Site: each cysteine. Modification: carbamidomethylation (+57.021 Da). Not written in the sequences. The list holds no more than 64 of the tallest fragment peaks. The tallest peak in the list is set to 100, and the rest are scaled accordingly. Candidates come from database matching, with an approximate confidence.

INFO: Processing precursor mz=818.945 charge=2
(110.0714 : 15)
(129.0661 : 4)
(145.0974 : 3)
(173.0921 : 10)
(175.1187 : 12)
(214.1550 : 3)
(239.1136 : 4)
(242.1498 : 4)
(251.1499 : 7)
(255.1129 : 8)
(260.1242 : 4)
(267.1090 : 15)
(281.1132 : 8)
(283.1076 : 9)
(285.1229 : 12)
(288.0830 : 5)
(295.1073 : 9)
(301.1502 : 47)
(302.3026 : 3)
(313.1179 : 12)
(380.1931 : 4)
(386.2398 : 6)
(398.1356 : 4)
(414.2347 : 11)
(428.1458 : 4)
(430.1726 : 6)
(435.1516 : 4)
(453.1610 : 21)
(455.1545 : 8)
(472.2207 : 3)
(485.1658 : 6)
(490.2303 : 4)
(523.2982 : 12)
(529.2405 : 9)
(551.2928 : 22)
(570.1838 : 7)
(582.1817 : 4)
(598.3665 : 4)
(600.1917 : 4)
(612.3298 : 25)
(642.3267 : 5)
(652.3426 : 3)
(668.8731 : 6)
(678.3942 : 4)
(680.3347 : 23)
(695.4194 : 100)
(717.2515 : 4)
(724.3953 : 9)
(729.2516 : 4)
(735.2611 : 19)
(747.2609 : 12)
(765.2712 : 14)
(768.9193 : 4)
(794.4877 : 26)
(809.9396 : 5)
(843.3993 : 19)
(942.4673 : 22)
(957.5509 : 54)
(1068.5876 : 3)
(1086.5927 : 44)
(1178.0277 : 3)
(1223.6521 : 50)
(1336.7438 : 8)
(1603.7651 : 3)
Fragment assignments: 175.1187 y1 +R; 598.3665 y6; 695.4194 y7 +P; 794.4877 y8 +V; 957.5509 y9 +Y; 1086.5927 y10 +E; 1223.6521 y11 +H; 612.3298 y11 2+; 1336.7438 y12 +I; 668.8731 y12 2+; 173.0921 b2 +TA; 301.1502 b3 +Q; 414.2347 b4 +I; 551.2928 b5 +H; 680.3347 b6 +E; 843.3993 b7 +Y; 942.4673 b8 +V; 678.3942 y7-NH3; 1068.5876 y10-H2O; 145.0974 a2; 386.2398 a4; 523.2982 a5; 652.3426 a6; 809.9396 parent-H2O 2+; 214.1550 internal QI-CO; 239.1136 internal HE-CO; 242.1498 internal QI; 251.1499 internal IH; 267.1090 internal HE; 380.1931 internal IHE; 430.1726 internal HEY; 529.2405 internal HEYV; 110.0714 Imm-H
Putative peptide: TAQIHEYVPGGPVLR
How sure: high, 99%
Lower-ranked matches: nothing close
PTMs: none; Theoretical neutral mass: 1635.8733 Da; Explained intensity: 73%; Cleavages seen: 9 of 14; From protein: Succinate dehydrogenase [ubiquinone] cytochrome b small subunit (A0A0F7SGB2); Protein positions: 41-55; Taxon: Phaffia rhodozyma; Order taken from the database: T1-A2, G10-L14

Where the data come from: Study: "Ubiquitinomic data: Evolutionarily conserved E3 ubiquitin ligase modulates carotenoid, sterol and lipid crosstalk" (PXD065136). Derived from Phaffia rhodozyma. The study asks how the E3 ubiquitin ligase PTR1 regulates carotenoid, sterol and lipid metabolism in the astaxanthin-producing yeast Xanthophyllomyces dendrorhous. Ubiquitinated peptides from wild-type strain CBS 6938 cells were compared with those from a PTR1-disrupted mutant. The sample: strain: CBS 6938; genotype: wild type; material: cells; time: 12 h culture; extract: K-ε-GG ubiquitin remnant peptide enrichment. The proteins were cleaved with trypsin. The instrument was Q Exactive HF-X, and the fragmentation method was HCD.